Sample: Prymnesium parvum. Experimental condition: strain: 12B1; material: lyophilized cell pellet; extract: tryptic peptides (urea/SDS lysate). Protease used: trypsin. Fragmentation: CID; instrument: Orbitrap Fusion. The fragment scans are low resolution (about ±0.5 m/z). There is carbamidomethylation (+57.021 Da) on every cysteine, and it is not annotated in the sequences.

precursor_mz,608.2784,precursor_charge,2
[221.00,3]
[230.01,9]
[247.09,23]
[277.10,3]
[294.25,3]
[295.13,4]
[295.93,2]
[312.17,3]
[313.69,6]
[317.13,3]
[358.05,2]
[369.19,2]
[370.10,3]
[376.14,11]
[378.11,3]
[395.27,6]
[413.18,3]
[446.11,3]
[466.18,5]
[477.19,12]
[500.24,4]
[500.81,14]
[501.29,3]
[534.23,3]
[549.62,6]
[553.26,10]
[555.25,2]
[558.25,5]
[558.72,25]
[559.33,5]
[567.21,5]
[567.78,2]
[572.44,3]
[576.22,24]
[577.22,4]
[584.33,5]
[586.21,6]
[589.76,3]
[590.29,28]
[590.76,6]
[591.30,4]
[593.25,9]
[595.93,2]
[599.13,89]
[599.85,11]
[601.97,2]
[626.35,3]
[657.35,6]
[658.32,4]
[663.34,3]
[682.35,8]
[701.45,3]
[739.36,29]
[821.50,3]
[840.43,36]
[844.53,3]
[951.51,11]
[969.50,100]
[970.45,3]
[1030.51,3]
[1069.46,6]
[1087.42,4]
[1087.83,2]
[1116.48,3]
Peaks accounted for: 969.50 y9; 599.13 parent-H2O^2; 840.43 y8; 739.36 y7; 558.72 y10^2; 247.09 b2; 477.19 b4; 376.14 b3; 951.51 y9-H2O; 553.26 y5; 682.35 y6; 395.27 y3; 1069.46 b10; 466.18 y4; 294.25 y2; 534.23 b5; 1116.48 y10; 663.34 b6; 970.45 y9 isotope; 358.05 b3-H2O
Candidate sequences: {"VM[+15.9949]ETGESATFK": "secure, 99%"}
Modifications: oxidation on M2 | Precursor mass error: -5.5 ppm | Protein's organism: Prymnesium parvum | Residues the ladder does not order: none